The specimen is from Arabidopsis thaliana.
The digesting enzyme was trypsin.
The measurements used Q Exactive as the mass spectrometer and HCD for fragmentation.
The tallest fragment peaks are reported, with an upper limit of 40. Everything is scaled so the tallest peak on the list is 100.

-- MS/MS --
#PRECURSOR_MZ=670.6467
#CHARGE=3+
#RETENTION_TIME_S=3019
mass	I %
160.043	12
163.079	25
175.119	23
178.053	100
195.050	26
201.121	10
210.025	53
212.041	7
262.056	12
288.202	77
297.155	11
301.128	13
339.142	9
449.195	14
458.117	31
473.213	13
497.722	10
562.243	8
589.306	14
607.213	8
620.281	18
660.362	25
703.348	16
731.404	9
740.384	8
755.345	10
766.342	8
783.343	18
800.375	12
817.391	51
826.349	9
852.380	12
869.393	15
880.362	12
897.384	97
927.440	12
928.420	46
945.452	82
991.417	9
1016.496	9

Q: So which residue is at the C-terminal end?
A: It is arginine (R).

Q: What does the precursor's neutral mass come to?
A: By the relation M = (m/z − 1.00728) × 3, M is 2008.918 Da.

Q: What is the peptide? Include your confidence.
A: ATYHFYNPAQNNWDLR - almost certain, 99%

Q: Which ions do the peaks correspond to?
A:
b7	897.38
y7	945.45
y2	288.20
y6	817.39
y7-NH3	928.42
y1	175.12
b6	783.34
b5	620.28
y5	703.35
a7	869.39
b7(2+)	449.20
y4	589.31
internal YH	301.13
b4	473.21
b7-NH3	880.36
y7-H2O	927.44
internal PAQ	297.16
b8(2+)	497.72
a6	755.35
y8	1016.50
internal HFYN	562.24